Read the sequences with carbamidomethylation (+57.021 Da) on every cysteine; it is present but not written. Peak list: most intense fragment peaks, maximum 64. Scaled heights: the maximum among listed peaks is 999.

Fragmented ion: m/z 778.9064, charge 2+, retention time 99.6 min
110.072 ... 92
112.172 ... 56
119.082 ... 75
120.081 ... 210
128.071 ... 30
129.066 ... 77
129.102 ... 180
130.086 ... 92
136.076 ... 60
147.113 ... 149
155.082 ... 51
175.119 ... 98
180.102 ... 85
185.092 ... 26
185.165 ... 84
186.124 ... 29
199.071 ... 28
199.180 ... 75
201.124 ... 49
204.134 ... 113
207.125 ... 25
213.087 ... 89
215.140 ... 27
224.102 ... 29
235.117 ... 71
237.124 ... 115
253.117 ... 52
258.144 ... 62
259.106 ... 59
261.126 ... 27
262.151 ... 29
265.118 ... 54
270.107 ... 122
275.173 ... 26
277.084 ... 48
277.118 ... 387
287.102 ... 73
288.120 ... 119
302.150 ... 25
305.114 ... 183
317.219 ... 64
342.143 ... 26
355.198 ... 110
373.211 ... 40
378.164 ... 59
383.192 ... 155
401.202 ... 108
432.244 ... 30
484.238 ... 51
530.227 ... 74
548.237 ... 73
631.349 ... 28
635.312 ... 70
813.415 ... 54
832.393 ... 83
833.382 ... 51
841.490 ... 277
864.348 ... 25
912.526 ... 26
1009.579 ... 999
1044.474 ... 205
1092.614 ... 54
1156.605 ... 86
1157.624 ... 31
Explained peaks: 175.119: y1, 262.151: y2, 631.349: y6, 841.490: y8, 912.526: y9, 1009.579: y10, 1156.605: y11, 288.120: b3, 401.202: b4, 548.237: b5, 1092.614: y11-CH4SO, 199.071: b2-H2O, 270.107: b3-H2O, 383.192: b4-H2O, 484.238: b5-CH4SO, 530.227: b5-H2O
Sequences that fit:
* ESALM[Oxidation]PAPLGQALSR: 0.99
Mods: oxidation on M5
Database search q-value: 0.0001
Protein match: Heat shock protein beta-1 (HSPB1, H0Z2A1)
Location: 61-75
Organism: Taeniopygia guttata
Precursor neutral mass: 1555.798 Da

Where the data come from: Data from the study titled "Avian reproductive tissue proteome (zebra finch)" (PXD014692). Source organism: Taeniopygia guttata. Conditions of this sample: run type: fraction series; extract: RIPA buffer protein extract, SDS-PAGE in-gel tryptic digest. Digestion: trypsin. Setup: Q Exactive, HCD.